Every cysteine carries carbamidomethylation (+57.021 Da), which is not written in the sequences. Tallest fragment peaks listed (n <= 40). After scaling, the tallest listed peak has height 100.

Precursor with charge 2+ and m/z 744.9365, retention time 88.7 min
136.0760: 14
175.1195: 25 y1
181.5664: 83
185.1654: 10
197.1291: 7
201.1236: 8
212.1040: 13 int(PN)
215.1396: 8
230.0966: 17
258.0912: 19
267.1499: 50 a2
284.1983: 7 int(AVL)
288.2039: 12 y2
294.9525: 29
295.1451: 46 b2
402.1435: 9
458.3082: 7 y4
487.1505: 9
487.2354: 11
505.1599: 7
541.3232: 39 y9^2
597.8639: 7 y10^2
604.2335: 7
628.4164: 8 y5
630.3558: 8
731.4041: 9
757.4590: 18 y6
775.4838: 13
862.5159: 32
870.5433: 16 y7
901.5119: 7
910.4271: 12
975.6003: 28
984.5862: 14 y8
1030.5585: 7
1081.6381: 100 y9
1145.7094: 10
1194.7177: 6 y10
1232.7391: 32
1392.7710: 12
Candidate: FFIPNIEK(ac)AVLR [99%]
PTMs: acetylation on K8 | Molecular formula: C72H113N17O17 | Calculated mass: 1487.8500 Da | Bond coverage: 9 of 11 | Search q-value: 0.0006 | Organism: Saccharomyces cerevisiae

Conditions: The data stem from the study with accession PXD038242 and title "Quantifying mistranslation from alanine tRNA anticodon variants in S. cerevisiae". The sample was sourced from Saccharomyces cerevisiae. Sample details: material: cells; medium: medium lacking leucine and uracil. Digestion was done with trypsin. Setup: Orbitrap Eclipse, HCD.